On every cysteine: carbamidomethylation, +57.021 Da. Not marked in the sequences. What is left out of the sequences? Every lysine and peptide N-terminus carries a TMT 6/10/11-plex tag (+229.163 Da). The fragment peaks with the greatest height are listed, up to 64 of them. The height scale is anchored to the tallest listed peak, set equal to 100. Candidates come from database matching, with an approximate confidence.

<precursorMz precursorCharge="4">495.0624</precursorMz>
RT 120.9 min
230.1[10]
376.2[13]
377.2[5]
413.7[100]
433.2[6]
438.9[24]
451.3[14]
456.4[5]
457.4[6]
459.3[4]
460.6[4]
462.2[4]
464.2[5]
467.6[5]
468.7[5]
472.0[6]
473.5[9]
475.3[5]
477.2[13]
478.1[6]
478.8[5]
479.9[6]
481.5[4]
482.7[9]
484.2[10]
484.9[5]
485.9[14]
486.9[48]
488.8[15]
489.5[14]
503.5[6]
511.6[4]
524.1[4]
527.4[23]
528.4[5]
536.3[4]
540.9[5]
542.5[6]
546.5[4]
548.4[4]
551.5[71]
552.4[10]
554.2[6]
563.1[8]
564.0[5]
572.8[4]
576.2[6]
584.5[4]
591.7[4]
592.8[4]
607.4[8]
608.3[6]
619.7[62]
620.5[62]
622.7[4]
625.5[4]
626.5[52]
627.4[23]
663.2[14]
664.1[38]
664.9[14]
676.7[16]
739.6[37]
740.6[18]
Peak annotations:
mz,ion
376.2,y1
486.9,y6^2
551.5,y7^2
619.7,y8^2
413.7,y8^3
676.7,y9^2
456.4,b2
527.4,b3
626.5,b4
739.6,b5
438.9,b6^2
377.2,y1 isotope
528.4,b3 isotope
627.4,b4 isotope
740.6,b5 isotope
Best match: LLAVIHELRPTEK
Est. probability: 98%
Molecular formula: C85[13C]8H159N21[15N]2O23
Calculated mass: 1976.2188 Da
Explained intensity: 54%
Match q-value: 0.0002
Order not fixed by the main ion series: L1-L2, L8-E12

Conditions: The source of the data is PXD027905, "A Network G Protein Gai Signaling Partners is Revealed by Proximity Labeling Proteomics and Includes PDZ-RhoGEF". Organism: Homo sapiens. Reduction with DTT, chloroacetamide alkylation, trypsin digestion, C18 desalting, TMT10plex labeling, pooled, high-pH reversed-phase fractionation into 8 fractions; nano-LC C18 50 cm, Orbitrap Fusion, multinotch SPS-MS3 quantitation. Cleavage enzyme: trypsin. Instrument used: Orbitrap Fusion. Fragmentation used: CID. Fragment tolerance: 0.5 m/z.